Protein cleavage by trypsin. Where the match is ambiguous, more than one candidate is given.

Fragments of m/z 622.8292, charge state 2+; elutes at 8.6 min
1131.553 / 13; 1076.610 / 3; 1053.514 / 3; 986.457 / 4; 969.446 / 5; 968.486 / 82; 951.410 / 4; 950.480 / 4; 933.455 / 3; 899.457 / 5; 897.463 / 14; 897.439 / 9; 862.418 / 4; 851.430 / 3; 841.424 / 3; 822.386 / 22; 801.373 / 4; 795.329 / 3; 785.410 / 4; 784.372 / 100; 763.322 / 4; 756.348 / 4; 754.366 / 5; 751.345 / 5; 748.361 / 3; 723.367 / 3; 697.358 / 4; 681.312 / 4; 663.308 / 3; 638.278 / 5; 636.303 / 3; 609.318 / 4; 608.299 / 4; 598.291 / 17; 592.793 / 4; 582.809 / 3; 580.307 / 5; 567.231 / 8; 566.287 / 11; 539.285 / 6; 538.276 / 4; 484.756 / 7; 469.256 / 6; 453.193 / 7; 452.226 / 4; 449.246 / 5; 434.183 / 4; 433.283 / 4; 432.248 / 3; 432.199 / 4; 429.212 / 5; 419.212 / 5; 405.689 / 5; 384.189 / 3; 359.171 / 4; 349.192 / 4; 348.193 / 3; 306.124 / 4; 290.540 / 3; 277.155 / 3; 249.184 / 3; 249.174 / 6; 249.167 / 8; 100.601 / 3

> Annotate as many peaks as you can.
| m/z | ion |
|---|---|
| 469.256 | y4 |
| 598.291 | y5 |
| 784.372 | y6 |
| 897.463 | y7 |
| 968.486 | y8 |
| 484.756 | y8++ |
| 1131.553 | y9 |
| 566.287 | y9++ |
| 277.155 | b2 |
| 348.193 | b3 |
| 452.226 | y4-NH3 |
| 950.480 | y8-H2O |
| 429.212 | internal IWE |
| 567.231 | internal WEHN |

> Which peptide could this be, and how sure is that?
IYAIWEHNAK (almost certain, 99%)